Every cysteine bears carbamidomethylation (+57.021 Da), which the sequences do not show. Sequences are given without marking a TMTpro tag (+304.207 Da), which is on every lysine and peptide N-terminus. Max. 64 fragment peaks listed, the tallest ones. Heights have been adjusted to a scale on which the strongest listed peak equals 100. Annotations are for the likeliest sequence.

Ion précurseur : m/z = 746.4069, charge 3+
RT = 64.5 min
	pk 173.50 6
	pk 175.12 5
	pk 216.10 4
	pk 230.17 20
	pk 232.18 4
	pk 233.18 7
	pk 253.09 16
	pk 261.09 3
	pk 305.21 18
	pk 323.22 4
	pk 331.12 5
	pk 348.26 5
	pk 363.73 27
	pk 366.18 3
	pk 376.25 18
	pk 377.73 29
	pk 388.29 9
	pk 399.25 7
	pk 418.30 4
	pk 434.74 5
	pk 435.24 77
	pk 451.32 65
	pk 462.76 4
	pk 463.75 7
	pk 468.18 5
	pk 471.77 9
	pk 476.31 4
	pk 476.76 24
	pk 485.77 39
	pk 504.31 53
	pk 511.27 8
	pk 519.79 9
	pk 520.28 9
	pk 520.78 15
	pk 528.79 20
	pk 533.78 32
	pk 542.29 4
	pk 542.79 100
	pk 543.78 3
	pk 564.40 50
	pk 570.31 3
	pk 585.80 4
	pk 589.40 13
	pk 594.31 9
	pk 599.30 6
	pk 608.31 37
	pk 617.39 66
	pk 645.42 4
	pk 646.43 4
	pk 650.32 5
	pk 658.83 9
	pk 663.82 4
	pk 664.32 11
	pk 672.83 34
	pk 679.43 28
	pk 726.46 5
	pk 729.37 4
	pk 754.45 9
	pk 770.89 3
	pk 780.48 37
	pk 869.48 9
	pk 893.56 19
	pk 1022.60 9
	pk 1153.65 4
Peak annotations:
451.32 y1
564.40 y2
679.43 y3
780.48 y4
893.56 y5
1022.60 y6
1153.65 y7
376.25 b1
504.31 b2
617.39 b3
754.45 b4
377.73 b4 2+
869.48 b5
435.24 b5 2+
485.77 b6 2+
542.79 b7 2+
608.31 b8 2+
672.83 b9 2+
729.37 b10 2+
476.76 b6-H2O 2+
533.78 b7-H2O 2+
599.30 b8-H2O 2+
663.82 b9-H2O 2+
664.32 b9-NH3 2+
770.89 b11-H2O 2+
348.26 a1
476.31 a2
589.40 a3
726.46 a4
216.10 internal-TN
253.09 internal-HD
261.09 internal-ME
331.12 internal-DTN
366.18 internal-LHD
468.18 internal-HDTN
305.21 cleaved tag
Leading candidate: AQLHDTNMELTDLK
ID confidence: confident
Modifications: only the fixed ones; Molecular formula: C84[13C]14H163N21[15N]4O31S; Monoisotopic mass: 2236.2019 Da; Error: -1.3 ppm; Explained intensity: 79%; Protein match: Protein phosphatase 1 regulatory subunit 12A (Ppp1r12a, Q10728); Location: 950-963; Protein's organism: Rattus norvegicus; Measured neutral mass: 2236.199 Da

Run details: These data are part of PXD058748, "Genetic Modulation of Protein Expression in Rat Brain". Organism of origin: Rattus norvegicus. Recorded for this sample: material: whole brain. The protease used was trypsin. Peptides were fragmented with HCD and the spectra were recorded on Orbitrap Fusion.